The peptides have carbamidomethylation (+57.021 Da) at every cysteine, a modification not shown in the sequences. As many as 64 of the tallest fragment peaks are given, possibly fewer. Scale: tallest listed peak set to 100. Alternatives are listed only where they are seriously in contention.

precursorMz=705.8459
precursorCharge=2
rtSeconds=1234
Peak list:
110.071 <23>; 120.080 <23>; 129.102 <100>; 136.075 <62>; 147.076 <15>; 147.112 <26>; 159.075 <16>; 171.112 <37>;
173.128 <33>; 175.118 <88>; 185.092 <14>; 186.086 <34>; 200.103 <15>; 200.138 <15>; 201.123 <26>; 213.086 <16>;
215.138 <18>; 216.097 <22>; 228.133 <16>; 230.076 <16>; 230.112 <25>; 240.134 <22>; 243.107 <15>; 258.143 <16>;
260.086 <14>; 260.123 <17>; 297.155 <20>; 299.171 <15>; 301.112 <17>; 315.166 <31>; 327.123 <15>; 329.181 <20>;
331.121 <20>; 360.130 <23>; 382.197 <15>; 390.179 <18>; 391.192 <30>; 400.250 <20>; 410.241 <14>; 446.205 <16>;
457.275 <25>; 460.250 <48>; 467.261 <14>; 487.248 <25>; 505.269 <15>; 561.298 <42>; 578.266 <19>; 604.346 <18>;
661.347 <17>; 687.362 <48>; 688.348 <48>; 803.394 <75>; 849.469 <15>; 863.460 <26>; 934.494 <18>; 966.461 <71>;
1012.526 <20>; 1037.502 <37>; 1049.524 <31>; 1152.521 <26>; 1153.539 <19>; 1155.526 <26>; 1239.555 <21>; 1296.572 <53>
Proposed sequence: KSQIFSTAADNQT
Confidence: 80%
Competing matches: nothing close
Neutral mass: 1409.677 Da
Fragment annotation: 457.275 b4 | 604.346 b5 | 863.460 b8 | 934.494 b9 | 1049.524 b10 | 230.112 y2-18 | 120.080 immonium F

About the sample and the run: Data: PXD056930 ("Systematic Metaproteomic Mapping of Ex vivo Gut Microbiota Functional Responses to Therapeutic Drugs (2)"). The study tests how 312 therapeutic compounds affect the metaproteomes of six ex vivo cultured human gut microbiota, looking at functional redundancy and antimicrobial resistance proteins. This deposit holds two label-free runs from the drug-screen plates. Conditions of this sample: organism: human gut metagenome; material: feces (ex vivo cultured gut microbiota). Digestion protease: trypsin. Note that the data were acquired on Orbitrap Exploris 480 with HCD fragmentation.